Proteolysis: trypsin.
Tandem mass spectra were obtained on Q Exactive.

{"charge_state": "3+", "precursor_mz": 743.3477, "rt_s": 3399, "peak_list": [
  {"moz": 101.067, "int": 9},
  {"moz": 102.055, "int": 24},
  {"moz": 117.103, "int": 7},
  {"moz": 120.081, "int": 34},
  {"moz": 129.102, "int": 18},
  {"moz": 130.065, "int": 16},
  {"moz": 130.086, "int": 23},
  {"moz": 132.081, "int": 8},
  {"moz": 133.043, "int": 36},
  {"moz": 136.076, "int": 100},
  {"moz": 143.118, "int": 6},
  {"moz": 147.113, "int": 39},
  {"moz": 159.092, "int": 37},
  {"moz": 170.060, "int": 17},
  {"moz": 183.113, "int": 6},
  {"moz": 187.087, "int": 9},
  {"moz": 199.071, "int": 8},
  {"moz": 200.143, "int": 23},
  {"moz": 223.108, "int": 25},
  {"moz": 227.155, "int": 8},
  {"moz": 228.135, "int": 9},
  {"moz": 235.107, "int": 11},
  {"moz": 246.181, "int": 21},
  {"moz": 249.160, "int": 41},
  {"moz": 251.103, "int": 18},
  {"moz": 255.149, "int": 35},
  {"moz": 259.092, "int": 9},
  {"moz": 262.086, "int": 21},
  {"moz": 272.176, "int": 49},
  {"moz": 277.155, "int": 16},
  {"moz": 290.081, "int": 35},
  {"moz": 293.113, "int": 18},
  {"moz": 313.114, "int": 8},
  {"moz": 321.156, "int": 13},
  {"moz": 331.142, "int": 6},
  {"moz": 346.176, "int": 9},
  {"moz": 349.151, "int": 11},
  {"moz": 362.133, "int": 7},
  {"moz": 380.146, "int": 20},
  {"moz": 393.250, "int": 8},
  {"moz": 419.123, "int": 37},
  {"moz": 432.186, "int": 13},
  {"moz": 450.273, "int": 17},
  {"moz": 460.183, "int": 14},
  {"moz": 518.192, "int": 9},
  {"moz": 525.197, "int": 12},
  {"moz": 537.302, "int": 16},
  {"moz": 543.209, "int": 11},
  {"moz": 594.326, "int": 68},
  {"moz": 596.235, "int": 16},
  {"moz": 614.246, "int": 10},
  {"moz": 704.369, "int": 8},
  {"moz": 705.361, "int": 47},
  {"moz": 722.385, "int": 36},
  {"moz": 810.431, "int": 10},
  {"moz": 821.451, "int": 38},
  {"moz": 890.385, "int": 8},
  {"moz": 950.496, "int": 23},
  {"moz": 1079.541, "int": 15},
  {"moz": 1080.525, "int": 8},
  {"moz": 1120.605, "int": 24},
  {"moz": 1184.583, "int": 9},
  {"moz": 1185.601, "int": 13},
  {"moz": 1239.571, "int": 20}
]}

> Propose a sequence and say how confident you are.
{"LYSYEYAVC(cam)EEVQGSGFVK": "99%"}

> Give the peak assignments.
  147.11 y1
  246.18 y2
  393.25 y3
  450.27 y4
  537.30 y5
  594.33 y6
  722.39 y7
  821.45 y8
  950.50 y9
  1079.54 y10
  1239.57 y11
  277.16 b2
  890.39 b7
  129.10 y1-H2O
  130.09 y1-NH3
  704.37 y7-H2O
  705.36 y7-NH3
  346.18 b3-H2O
  249.16 a2
  223.11 internal YS-CO
  228.14 internal VQ
  235.11 internal YA
  251.10 internal YS
  259.09 internal EE
  262.09 internal C(cam)E-CO
  290.08 internal C(cam)E
  293.11 internal YE
  331.14 internal AVC(cam)
  349.15 internal GSGF
  362.13 internal SYE-H2O
  380.15 internal SYE
  419.12 internal C(cam)EE
  518.19 internal VC(cam)EE
  543.21 internal YSYE
  102.06 immonium E
  120.08 immonium F
  133.04 immonium C(cam)
  136.08 immonium Y

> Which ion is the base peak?
m/z 136.076 is assigned as immonium Y, that is, the immonium ion of tyrosine.

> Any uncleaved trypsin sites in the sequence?
No missed sites.

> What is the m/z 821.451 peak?
m/z 821.451: y8, the last 8 residues (VQGSGFVK), charge 1+.